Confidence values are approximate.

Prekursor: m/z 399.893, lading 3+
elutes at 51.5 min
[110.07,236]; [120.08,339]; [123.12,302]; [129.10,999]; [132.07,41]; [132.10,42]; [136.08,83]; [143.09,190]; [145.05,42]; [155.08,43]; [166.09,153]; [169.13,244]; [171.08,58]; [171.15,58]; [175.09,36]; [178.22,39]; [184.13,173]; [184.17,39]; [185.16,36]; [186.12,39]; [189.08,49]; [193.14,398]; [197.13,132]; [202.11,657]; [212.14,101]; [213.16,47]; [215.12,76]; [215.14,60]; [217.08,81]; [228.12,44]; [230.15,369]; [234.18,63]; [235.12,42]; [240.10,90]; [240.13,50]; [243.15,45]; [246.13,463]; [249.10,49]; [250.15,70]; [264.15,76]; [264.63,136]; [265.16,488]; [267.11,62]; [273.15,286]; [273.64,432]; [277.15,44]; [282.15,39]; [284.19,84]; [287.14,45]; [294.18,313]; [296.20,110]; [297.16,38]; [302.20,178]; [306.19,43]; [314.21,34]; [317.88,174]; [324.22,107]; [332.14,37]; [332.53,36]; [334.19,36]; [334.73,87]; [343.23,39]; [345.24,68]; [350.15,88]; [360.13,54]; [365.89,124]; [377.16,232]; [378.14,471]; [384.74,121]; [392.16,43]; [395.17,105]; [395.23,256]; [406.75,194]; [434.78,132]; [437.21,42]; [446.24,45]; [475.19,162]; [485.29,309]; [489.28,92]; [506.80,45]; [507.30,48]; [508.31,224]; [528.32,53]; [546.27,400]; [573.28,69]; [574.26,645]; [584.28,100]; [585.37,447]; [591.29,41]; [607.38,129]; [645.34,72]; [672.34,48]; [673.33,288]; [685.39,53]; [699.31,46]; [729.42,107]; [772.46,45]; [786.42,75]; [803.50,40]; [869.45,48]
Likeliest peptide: QEHPVVLTKF
Reliability: confident
Elemental formula: C56H88N14O15; Backbone bonds with an ion: 6 of 9; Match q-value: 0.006; Protein: Carbamoyl-phosphate synthase [ammonia], mitochondrial (CPS1, P31327); Position in protein: 1160-1169; Organism: Homo sapiens
Annotation:
574.26 b5-NH3
378.14 b3-NH3
120.08 F immonium
294.18 y2
673.33 b6-NH3
395.23 y3
110.07 H immonium
377.16 b3-H2O
508.31 y4
475.19 b4-NH3
166.09 y1
607.38 y5
296.20 int PVV
395.17 b3
240.10 b2-H2O
786.42 b7-NH3
573.28 b5-H2O
672.34 b6-H2O
287.14 b5-H2O++
277.15 y2-NH3
591.29 b5
803.50 y7
343.23 int LTK
334.19 int HPV
314.21 int VLT

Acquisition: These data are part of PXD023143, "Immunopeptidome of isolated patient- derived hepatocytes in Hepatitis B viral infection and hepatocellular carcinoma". The origin of the sample is Homo sapiens. Recorded for this sample: extract: HLA-I bound peptides (immunoprecipitation). There was no protease digestion in this experiment. MS instrument: Orbitrap Fusion Lumos | fragmentation: HCD.